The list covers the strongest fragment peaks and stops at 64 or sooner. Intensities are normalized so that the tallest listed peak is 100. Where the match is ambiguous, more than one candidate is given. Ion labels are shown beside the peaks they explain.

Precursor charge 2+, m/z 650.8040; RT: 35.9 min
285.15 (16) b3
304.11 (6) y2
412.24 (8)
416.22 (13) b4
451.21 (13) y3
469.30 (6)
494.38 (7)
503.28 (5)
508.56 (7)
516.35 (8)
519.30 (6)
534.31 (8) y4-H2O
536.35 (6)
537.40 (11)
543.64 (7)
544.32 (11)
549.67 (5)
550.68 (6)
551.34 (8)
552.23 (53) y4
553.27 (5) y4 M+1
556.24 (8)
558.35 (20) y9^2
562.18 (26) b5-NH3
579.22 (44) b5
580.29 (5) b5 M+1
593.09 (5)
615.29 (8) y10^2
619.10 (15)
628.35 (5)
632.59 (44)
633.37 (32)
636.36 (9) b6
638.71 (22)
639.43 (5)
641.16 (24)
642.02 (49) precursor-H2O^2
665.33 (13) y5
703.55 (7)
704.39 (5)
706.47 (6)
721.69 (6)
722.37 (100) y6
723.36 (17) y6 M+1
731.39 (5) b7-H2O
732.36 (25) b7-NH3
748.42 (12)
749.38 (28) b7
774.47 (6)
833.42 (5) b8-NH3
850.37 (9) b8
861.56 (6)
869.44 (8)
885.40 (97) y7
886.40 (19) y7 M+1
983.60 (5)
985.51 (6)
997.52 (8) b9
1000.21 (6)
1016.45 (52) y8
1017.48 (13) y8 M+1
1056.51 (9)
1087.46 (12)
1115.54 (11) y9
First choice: ANVMYGITM[+15.9949]ER
Probability: 99%
Modifications: oxidation on M9
Elemental formula: C54H89N15O18S2
Monoisotopic mass: 1299.5951 Da
Bond coverage: 9 of 10
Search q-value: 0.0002
Measured neutral mass: 1299.593 Da
Residues whose order the peaks leave open: E10-R11

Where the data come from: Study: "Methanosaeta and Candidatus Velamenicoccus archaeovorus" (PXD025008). Experimental condition: run type: fraction series; organism: Methanosaeta and Candidatus Velamenicoccus archaeovorus (enrichment culture); material: cells; medium: methanogenic medium with limonene as carbon source; extract: 10 000 S pellet (10kS cells); fraction: gel slice 02. The digestion used trypsin. Acquisition: CID on LTQ Orbitrap Velos. The fragment scans are low resolution (about ±0.5 m/z).